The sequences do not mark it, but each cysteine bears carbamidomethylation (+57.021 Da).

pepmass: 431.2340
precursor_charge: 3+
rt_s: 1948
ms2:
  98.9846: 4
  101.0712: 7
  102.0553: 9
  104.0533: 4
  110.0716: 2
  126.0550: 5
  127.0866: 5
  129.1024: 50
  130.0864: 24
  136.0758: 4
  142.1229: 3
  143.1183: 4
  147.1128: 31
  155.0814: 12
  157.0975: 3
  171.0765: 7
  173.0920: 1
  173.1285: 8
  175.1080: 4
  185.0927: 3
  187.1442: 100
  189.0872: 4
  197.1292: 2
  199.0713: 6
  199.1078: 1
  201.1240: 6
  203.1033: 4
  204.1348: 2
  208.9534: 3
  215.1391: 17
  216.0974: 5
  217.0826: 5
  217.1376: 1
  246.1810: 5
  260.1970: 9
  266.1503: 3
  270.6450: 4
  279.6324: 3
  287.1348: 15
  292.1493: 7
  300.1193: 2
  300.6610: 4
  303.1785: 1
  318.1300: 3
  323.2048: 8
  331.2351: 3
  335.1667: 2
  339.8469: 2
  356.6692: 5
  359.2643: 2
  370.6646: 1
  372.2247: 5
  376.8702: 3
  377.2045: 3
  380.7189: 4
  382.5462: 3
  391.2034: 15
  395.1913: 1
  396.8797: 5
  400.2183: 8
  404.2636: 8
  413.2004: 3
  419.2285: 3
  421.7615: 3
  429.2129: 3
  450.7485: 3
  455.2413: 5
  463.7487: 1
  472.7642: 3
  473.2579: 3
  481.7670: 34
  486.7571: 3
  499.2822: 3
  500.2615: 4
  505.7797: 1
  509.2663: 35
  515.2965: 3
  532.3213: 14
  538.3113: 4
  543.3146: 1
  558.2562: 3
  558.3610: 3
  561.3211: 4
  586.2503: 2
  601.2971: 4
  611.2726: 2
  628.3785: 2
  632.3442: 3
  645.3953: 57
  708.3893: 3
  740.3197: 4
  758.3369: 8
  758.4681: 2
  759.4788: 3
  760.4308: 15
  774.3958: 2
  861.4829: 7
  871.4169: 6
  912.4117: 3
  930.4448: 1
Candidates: {"ESLTTDLQTRK": "99%"}
Mods: none | Elemental formula: C53H94N16O21 | Error: +1.7 ppm | Matched intensity: 42% | Backbone bonds with an ion: 8 of 10 | Protein match: Polycomb protein SUZ12 (SUZ12, Q15022) | Residues: 404-414 | Taxon: Homo sapiens | Measured neutral mass: 1290.680 Da
Matched peaks: 645.3953 y5; 129.1024 y1-H2O; 481.7670 y8(2+); 147.1128 y1; 130.0864 y1-NH3; 760.4308 y6; 532.3213 y4; 102.0553 a1; 404.2636 y3; 323.2048 y5(2+); 861.4829 y7; 101.0712 Q immonium; 199.0713 b2-H2O; 871.4169 b8-NH3; 217.0826 b2; 538.3113 y9(2+); 189.0872 a2; 380.7189 y6(2+); 318.1300 internal TTD; 515.2965 y4-NH3; 473.2579 y8-NH3(2+); 472.7642 y8-H2O(2+); 413.2004 b4-H2O; 628.3785 y5-NH3; 300.1193 internal TTD-H2O

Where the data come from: Biological source: Homo sapiens. Sample details: strain: U2OS; treatment: hydroxyurea; time: 2 h; extract: His10-SUMO-2 conjugate purification (denaturing). Protease: trypsin. The technique used to fragment the peptides was HCD.